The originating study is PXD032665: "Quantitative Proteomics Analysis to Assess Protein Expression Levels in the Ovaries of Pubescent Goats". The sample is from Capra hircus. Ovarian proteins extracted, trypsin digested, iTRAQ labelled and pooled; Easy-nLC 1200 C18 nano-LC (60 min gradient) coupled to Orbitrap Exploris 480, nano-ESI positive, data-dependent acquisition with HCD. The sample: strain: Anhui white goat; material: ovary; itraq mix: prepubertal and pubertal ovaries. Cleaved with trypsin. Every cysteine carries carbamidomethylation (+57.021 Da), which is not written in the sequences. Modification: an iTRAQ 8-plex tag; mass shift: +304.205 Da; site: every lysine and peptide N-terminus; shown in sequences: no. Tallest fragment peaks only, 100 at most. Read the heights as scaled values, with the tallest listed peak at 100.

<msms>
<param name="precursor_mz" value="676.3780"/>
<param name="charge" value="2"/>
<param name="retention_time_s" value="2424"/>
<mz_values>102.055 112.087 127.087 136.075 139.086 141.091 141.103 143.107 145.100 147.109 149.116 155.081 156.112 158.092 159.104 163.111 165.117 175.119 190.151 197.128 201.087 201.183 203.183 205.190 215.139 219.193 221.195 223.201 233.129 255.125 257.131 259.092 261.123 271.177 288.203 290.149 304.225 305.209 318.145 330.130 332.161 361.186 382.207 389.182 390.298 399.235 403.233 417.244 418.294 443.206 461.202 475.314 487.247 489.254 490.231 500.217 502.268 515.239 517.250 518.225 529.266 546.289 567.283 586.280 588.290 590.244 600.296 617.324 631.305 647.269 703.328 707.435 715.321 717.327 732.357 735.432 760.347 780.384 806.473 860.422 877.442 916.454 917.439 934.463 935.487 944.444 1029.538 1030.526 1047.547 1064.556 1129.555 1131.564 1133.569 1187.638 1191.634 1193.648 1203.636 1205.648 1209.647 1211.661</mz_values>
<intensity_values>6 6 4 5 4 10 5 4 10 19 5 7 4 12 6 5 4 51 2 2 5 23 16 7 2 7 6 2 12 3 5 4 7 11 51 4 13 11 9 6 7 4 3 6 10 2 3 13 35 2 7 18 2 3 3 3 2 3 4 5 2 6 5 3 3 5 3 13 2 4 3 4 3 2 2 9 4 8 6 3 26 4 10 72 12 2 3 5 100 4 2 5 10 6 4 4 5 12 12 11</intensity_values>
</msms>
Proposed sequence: LGPYAEELR
Match probability: 99%
Calculated mass: 1350.7450 Da
Precursor mass error: -2.6 ppm
Bonds covered: 8 of 8
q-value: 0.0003
Assignments: 934.46: y8, 288.20: y2, 175.12: y1, 418.29: b1, 877.44: y7, 475.31: b2, 417.24: y3, 617.32: y5, 158.09: y1-17, 233.13: internal PY-28, 271.18: y2-17, 917.44: y8-17, 390.30: a1, 735.43: b4, 318.15: internal GPY, 780.38: y6, 155.08: internal GP, 261.12: internal PY, 461.20: internal PYAE, 332.16: internal PYA, 112.09: immonium R-17, 330.13: internal AEE, 546.29: y4, 102.06: immonium E, 806.47: b5, 389.18: internal GPYA, 136.08: immonium Y, 590.24: internal PYAEE, 201.09: internal AE, 127.09: internal GP-28, 1064.56: b7, 707.44: a4, 916.45: y8-18, 259.09: internal EE, 860.42: y7-17, 600.30: y5-17, 703.33: internal PYAEEL, 399.24: y3-18, 529.27: y4-17